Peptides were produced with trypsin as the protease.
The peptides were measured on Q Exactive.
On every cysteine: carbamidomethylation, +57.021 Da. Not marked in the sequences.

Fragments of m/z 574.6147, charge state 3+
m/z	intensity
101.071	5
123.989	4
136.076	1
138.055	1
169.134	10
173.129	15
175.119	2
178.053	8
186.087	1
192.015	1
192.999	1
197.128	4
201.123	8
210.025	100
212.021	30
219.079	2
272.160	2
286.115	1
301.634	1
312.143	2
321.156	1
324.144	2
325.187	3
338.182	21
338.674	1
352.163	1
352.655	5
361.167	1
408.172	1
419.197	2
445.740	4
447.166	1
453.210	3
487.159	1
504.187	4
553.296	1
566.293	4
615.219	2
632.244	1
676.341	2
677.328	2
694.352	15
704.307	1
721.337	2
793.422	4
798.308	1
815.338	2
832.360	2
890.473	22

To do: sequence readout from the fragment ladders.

A neutral mass of 1720.822 Da follows from the precursor at m/z 574.6147 with charge 3+.

The y ladder begins at 19.018 (water plus a proton) and is read from the C-terminus:
y1 175.119: +156.101 = R
y2 338.182: +163.063 = Y
y3 453.210: +115.028 = D
y4 566.293: +113.083 = L/I
y5 694.352: +128.059 = Q
y6 793.422: +99.070 = V
y7 890.473: +97.051 = P
How far from the last y ion to MH+? 831.36 = an unresolved gap

b ions in order from the N-terminus, measured from a proton (1.007):
b2 201.123: +200.116 = a gap that fits L/I + S, or T + V (order open)
b3 272.160: +71.037 = A
b4 419.197: +147.037 = M(+15.99)
b 704.307: +285.110 = an unresolved gap
b 832.360: +128.053 = Q

So far the sequence reads <gap 200.116>AM(ox)<gap 285.110>QPVQLDYR, with masses in place of the unread parts. L = Leu or Ile.

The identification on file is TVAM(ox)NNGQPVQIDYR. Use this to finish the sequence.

200.116: TV, 200.116 by calculation
285.110: NNG, 285.107 by calculation
Peptide mass: 1720.820 Da (calculated).

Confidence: 99%
Assignments:
- imm Q, 101.071
- imm Y, 136.076
- a2, 173.129
- y1, 175.119
- b2, 201.123
- b3, 272.160
- int(NNG), 286.115
- y2-NH3, 321.156
- int(QPV), 325.187
- y2, 338.182
- y5-H2O²⁺, 338.674
- b4, 419.197
- y7²⁺, 445.740
- int(AM(ox)NN), 447.166
- y3, 453.210
- int(PVQID), 553.296
- y4, 566.293
- y5-H2O, 676.341
- y5-NH3, 677.328
- y5, 694.352
- b7, 704.307
- y6, 793.422
- b8-NH3, 815.338
- b8, 832.360
- y7, 890.473